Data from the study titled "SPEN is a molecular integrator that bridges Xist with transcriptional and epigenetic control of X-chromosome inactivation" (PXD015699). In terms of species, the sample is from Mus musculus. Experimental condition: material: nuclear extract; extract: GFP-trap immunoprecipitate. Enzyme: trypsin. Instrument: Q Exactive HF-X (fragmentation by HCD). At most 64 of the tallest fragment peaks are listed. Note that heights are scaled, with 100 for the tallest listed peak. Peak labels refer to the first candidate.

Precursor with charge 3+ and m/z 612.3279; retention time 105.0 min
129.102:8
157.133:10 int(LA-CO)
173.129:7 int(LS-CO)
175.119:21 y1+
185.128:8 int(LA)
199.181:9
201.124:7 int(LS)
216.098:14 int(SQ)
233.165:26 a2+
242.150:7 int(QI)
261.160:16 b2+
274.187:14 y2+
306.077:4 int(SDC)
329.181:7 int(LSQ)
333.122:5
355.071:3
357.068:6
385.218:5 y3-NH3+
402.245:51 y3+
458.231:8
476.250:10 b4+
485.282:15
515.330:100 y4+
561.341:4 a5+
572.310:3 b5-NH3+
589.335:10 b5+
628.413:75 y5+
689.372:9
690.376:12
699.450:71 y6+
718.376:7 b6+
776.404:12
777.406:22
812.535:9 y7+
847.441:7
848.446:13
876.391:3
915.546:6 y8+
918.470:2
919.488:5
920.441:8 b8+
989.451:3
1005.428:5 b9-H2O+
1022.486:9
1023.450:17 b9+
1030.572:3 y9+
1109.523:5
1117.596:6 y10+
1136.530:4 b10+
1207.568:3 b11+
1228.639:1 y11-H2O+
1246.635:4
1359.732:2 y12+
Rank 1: FLSQIESDCLALLQVR
Conf.: almost certain
PTMs: none; Formula: C81H135N21O25S; Calculated monoisotopic mass: 1833.9659 Da; Backbone bonds with an ion: 13 of 15; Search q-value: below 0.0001; Protein: Hexokinase-2 (Hk2, O08528); Location: 786-801; Precursor neutral mass: 1833.962 Da